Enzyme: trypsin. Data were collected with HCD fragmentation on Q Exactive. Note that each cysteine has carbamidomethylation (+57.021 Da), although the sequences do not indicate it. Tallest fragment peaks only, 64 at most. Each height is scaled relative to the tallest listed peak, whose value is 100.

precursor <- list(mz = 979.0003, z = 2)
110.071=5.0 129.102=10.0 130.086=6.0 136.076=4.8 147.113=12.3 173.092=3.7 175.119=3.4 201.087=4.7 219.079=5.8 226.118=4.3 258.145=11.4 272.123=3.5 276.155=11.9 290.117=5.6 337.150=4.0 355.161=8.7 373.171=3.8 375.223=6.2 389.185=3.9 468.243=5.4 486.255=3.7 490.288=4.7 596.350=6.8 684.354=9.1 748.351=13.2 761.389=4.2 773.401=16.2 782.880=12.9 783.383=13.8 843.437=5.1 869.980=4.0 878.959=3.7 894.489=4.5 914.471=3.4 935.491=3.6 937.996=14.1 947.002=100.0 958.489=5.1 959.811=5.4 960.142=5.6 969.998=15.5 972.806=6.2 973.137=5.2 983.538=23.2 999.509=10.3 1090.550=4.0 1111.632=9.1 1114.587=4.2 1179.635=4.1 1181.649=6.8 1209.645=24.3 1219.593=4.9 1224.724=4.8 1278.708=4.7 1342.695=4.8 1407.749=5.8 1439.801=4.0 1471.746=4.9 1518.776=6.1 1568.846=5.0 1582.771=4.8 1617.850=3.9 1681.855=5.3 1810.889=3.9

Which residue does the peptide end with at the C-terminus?
The residue is lysine (K).

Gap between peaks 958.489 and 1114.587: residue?
Subtraction gives 156.098, which matches the residue mass of arginine (R) (156.101).

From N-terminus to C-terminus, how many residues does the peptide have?
A total of 17 residues.

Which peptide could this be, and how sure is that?
EAATLEVERPLPM[+15.9949]EVEK
Probability: 99%

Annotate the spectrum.
129.102,y1-H2O
130.086,y1-NH3
147.113,y1
173.092,a2
201.087,b2
258.145,y2-H2O
272.123,b3
276.155,y2
355.161,b4-H2O
373.171,b4
375.223,y3
468.243,b5-H2O
486.255,b5
684.354,y6-CH4SO
748.351,y6
782.880,b14-H2O²⁺
783.383,b14-NH3²⁺
843.437,y14²⁺
878.959,y15²⁺
894.489,y8-CH4SO
914.471,y16²⁺
947.002,p-CH4SO²⁺
958.489,y8
969.998,p-H2O²⁺
999.509,b9
1114.587,y9
1179.635,y10-CH4SO
1181.649,a11
1209.645,b11
1278.708,y11-CH4SO
1342.695,y11
1407.749,y12-CH4SO
1471.746,y12
1518.776,b14-CH4SO
1582.771,b14
1617.850,b15-CH4SO
1681.855,b15
1810.889,b16

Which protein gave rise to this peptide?
Hepatoma-derived growth factor (HDGF, P51858), residues 181 to 197.